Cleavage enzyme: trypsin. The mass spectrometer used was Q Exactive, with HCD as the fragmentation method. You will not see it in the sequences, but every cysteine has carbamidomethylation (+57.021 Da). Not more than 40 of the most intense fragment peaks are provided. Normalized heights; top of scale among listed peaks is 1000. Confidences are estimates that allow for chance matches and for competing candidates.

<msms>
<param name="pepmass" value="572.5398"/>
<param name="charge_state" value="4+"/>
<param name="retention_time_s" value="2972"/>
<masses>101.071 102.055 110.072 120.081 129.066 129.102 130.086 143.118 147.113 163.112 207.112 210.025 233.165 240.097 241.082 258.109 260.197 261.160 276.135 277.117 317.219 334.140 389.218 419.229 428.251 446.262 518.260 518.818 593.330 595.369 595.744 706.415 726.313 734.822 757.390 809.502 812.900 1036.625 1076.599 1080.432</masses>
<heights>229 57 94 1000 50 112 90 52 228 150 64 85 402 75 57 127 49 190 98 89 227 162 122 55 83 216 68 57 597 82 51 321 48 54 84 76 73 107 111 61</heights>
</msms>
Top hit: LFQEQQNEGHGEALLFEGIK
Estimated probability: 99%
Alternatives: none
PTMs: none
Chemical formula: C102H155N27O33
Error: +0.9 ppm
Share of listed intensity explained: 84%
Backbone bonds with an ion: 12 of 19
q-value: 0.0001
Precursor neutral mass: 2286.130 Da
Order taken from the database: L1-F2, N7-H10, G11-A13
Peak identities: 101.071 imm(Q), 102.055 imm(E), 110.072 imm(H), 120.081 imm(F), 129.102 y1-18, 130.086 y1-17, 147.113 y1, 233.165 a2, 240.097 int. QE-18, 258.109 int. QE, 260.197 y2, 261.160 b2, 276.135 int. FQ, 277.117 int. FE, 317.219 y3, 334.140 int. FEG, 389.218 b3, 428.251 y4-18, 446.262 y4, 518.260 b4, 593.330 y5, 706.415 y6, 726.313 b13-17^2, 734.822 b13^2, 757.390 y14^2, 812.900 y15-17^2, 1076.599 y10